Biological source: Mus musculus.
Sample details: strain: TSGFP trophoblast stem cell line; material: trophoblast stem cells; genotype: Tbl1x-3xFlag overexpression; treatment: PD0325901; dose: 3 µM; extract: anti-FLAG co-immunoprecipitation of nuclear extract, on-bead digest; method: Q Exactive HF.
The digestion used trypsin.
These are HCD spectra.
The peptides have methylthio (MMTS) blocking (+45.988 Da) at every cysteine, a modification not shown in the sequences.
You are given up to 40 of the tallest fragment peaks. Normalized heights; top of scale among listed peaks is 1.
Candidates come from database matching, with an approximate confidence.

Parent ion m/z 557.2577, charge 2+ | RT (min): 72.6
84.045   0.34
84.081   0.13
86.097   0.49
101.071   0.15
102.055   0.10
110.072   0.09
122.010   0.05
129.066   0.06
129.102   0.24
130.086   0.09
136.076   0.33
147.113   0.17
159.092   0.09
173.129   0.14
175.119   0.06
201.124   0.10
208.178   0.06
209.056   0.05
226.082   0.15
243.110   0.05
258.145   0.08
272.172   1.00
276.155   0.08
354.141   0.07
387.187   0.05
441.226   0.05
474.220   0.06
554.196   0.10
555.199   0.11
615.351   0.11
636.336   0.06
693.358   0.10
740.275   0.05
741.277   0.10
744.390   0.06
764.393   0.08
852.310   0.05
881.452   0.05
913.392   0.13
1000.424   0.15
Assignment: ISCAGPQTYK (firm)
Mass error: +1.3 ppm
Cleavages seen: 6 of 9
Source protein: Zinc finger RNA-binding protein (Zfr, O88532)
Protein positions: 338-347
Neutral mass: 1112.501 Da
Order taken from the database: P6-Y9
Labelled peaks:
* 86.097 = imm. L/I
* 84.045 = imm. Q-NH3
* 136.076 = imm. Y
* 129.102 = y1-H2O
* 147.113 = y1
* 101.071 = imm. Q
* 1000.424 = y9
* 173.129 = a2
* 84.081 = imm. K-NH3
* 913.392 = y8
* 693.358 = y6
* 201.124 = b2
* 130.086 = y1-NH3
* 764.393 = y7
* 636.336 = y5